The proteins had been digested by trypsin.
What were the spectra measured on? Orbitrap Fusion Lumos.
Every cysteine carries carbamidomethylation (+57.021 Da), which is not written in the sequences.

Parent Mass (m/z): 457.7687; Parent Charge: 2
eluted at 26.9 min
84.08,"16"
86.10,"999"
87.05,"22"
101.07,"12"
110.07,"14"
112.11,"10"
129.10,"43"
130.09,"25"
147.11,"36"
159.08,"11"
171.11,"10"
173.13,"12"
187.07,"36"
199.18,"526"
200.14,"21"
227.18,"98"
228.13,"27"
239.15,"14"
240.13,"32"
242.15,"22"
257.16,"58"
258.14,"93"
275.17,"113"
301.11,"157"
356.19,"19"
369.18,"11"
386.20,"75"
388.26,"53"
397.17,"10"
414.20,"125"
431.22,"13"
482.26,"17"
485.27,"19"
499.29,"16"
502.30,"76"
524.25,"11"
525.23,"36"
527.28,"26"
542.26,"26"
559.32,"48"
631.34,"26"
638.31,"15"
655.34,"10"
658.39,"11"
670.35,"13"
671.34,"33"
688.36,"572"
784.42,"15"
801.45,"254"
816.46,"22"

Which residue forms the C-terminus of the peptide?
Lysine, written K.

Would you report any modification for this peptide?
No, nothing to report.

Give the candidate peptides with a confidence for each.
ILGENLQK, 99%

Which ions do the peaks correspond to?
* 84.08 = imm(K-NH3)
* 86.10 = imm(L/I)
* 87.05 = imm(N)
* 101.07 = imm(Q)
* 129.10 = y1-H2O
* 130.09 = y1-NH3
* 147.11 = y1
* 159.08 = int. GE-CO
* 171.11 = int. LG
* 187.07 = int. GE
* 199.18 = a2
* 200.14 = int. NL-CO
* 227.18 = b2
* 228.13 = int. NL
* 242.15 = int. LQ
* 257.16 = y2-H2O
* 258.14 = y2-NH3
* 275.17 = y2
* 301.11 = int. GEN
* 356.19 = int. NLQ
* 388.26 = y3
* 414.20 = int. LGEN
* 485.27 = y4-NH3
* 499.29 = a5
* 502.30 = y4
* 527.28 = b5
* 631.34 = y5
* 670.35 = y6-H2O
* 671.34 = y6-NH3
* 688.36 = y6
* 784.42 = y7-NH3
* 801.45 = y7

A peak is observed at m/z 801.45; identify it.
The identity of the m/z 801.45 peak is y7: the last 7 residues (LGENLQK), charge 1+.